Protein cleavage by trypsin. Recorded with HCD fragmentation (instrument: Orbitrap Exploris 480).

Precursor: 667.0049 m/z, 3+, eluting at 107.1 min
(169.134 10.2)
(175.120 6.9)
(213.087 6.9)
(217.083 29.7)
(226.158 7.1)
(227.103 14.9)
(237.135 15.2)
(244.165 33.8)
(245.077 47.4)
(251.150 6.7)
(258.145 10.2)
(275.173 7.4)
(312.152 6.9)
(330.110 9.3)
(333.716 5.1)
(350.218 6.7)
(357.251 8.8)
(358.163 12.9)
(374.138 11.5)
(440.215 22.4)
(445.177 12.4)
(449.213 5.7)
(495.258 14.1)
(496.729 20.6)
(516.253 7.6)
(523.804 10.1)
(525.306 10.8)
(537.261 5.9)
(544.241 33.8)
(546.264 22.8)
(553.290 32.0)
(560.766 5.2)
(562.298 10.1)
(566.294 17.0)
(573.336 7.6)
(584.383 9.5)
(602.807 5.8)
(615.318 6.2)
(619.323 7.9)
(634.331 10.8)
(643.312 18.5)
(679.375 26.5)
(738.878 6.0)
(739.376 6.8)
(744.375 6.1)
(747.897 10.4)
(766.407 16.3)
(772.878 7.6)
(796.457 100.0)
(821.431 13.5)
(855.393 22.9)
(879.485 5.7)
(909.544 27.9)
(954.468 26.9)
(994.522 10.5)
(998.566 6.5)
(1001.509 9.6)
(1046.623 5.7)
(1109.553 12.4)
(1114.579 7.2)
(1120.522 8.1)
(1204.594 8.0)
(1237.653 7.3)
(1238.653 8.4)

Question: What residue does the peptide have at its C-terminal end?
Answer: Lysine [K].

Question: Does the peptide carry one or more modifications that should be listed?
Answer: None to report.

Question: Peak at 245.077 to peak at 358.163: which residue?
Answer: The gap amounts to 113.086; the matching residue is leucine or isoleucine (L/I) at residue mass 113.084.

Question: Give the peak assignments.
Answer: 275.173 y2, 495.258 y4, 566.294 y5, 679.375 y6, 766.407 y7, 879.485 y8, 994.522 y9, 1109.553 y10, 1237.653 y11, 619.323 y11^2, 747.897 y14^2, 821.431 y15^2, 245.077 b2, 358.163 b3, 1120.522 b10, 560.766 b10^2, 258.145 y2-17, 546.264 y10-18^2, 738.878 y14-18^2, 739.376 y14-17^2, 544.241 b5-18, 744.375 b14-17^2, 772.878 b15-17^2, 217.083 a2, 1238.653 y11 iso1

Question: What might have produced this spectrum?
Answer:
  DELFGTVKDDLSLAGYQK - 99%
Probably co-isolated: VPEM[+15.9949]AVPDVHLPDVQLPK, 3+, precursor 667.36. Ions: 244.165 y2, 357.251 y3, 584.383 y5, 643.312 b6, 796.457 y7, 855.393 b8, 909.544 y8, 954.468 b9